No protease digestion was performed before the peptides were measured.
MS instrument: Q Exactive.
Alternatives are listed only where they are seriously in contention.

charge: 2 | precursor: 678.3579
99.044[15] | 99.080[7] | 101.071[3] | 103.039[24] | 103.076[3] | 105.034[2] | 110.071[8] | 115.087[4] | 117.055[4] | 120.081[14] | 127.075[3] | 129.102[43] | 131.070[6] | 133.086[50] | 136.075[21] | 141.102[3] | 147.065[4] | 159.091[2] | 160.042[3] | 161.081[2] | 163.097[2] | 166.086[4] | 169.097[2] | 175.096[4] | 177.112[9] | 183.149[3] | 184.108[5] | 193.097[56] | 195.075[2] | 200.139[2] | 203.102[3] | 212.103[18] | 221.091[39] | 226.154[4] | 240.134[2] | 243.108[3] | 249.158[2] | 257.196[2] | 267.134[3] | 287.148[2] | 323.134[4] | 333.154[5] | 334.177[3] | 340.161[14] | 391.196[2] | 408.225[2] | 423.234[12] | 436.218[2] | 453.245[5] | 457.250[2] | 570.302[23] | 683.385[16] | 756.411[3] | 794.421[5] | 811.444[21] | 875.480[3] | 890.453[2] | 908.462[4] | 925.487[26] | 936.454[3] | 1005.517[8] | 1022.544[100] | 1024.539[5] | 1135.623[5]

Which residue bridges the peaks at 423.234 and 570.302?
The residue matching the gap of 147.068 is phenylalanine (F), residue mass 147.068.

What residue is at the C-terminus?
Phenylalanine, i.e. F.

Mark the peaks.
166.086: y1, 267.134: y2, 423.234: y3, 570.302: y4, 683.385: y5, 811.444: y6, 925.487: y7, 1022.544: y8, 1135.623: y9, 221.091: b2, 334.177: b3, 794.421: y6-NH3, 908.462: y7-NH3, 1005.517: y8-NH3, 193.097: a2, 184.108: int PN-CO, 212.103: int PN, 243.108: int NQ, 340.161: int PNQ, 453.245: int LPNQ, 756.411: int PNQLFR, 101.071: imm(Q), 120.081: imm(F), 136.075: imm(Y)

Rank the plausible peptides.
GYLPNQLFRTF (99%)